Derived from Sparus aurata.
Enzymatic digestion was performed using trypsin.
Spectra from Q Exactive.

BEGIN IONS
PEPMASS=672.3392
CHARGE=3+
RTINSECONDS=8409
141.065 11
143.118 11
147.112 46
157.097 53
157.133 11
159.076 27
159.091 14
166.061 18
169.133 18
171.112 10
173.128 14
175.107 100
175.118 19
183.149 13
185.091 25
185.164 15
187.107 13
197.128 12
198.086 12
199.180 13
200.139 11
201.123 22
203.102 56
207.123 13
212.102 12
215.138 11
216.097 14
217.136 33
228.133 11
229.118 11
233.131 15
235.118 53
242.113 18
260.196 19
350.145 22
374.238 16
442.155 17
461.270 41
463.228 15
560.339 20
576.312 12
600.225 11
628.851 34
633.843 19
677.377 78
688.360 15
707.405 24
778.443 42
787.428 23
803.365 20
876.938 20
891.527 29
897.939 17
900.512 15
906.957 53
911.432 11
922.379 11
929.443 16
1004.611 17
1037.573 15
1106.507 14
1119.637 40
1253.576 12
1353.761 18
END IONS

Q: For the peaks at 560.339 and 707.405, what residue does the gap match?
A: Gap of 147.066 observed, consistent with residue mass 147.068 for phenylalanine (F).

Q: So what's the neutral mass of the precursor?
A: With 1.00728 as the proton mass, (m/z − 1.00728) × 3 = 2013.996 Da.

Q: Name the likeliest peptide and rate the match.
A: TTGGTEDPHDLLAFVSNLK
Certainty: secure, 99%

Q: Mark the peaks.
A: int TG-H2O = 141.065 | y1 = 147.112 | int TG = 159.076 | a2 = 175.107 | b2-H2O = 185.091 | int VS = 187.107 | int TGG-H2O = 198.086 | int NL-CO = 200.139 | int DL-CO = 201.123 | b2 = 203.102 | int PH-CO = 207.123 | int TGG = 216.097 | int NL = 228.133 | int DL = 229.118 | int PH = 235.118 | b3-H2O = 242.113 | y2 = 260.196 | int DPH = 350.145 | y3 = 374.238 | y4 = 461.270 | int PHDL = 463.228 | y5 = 560.339 | int PHDLL = 576.312 | y11++ = 628.851 | y12++ = 677.377 | y6 = 707.405 | y7 = 778.443 | y8 = 891.527 | y17++ = 906.957 | y9 = 1004.611 | y10 = 1119.637

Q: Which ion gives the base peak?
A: m/z 175.107 = a2; the first 2 residues (TT), charge 1+, minus CO.

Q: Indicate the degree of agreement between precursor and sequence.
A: By calculation the m/z is 672.3409, which means an error of -2.5 ppm.